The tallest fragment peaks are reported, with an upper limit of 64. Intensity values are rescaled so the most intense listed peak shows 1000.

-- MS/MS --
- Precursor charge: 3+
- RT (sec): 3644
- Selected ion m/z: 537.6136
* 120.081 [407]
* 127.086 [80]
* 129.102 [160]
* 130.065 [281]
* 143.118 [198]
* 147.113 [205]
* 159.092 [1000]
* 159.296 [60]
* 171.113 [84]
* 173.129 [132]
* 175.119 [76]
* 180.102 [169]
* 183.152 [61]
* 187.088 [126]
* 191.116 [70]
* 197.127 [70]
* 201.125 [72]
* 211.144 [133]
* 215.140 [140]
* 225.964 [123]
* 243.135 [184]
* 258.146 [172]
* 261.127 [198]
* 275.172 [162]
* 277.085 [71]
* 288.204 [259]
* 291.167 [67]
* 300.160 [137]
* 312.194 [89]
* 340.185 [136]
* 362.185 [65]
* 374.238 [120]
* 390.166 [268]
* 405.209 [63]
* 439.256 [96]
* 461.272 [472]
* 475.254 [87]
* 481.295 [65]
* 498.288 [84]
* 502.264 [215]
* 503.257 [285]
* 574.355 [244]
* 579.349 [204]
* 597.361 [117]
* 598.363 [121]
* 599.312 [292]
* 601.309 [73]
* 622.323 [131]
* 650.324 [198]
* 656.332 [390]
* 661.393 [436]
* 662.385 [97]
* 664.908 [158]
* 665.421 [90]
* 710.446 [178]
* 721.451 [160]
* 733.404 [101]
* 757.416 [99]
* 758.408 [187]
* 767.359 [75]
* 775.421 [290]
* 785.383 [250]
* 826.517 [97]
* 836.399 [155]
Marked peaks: 147.113 -> y1; 275.172 -> y2; 374.238 -> y3; 461.272 -> y4; 574.355 -> y5; 661.393 -> y6; 775.421 -> y7; 261.127 -> b2; 390.166 -> b3; 503.257 -> b4; 650.324 -> b5; 836.399 -> b6; 129.102 -> y1-H2O; 258.146 -> y2-NH3; 757.416 -> y7-H2O; 758.408 -> y7-NH3; 197.127 -> b2-CH4SO; 439.256 -> b4-CH4SO; 622.323 -> a5; 173.129 -> internal SL-CO; 201.125 -> internal SL; 215.140 -> internal EL-CO; 243.135 -> internal EL; 277.085 -> internal M[+15.9949]E; 120.081 -> imm(F); 159.092 -> imm(W)
First choice: LM[+15.9949]ELFWNSLSVQK, 0.99
Chemical formula: C74H115N17O21S | Theoretical neutral mass: 1609.8174 Da | Explained intensity: 54% | Bond coverage: 11 of 12 | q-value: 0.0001 | Precursor neutral mass: 1609.819 Da | Order not fixed by the main ion series: L1-M2

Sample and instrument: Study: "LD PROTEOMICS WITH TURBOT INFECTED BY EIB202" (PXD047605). Sample: Scophthalmus maximus. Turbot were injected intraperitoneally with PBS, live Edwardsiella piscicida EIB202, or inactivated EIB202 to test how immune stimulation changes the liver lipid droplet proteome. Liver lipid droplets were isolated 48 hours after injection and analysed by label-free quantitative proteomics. Recorded for this sample: material: liver lipid droplets; time: 48 hours post-injection; treatment: PBS injection (control). The proteins were cleaved with trypsin. Spectra were recorded on Q Exactive HF using HCD fragmentation.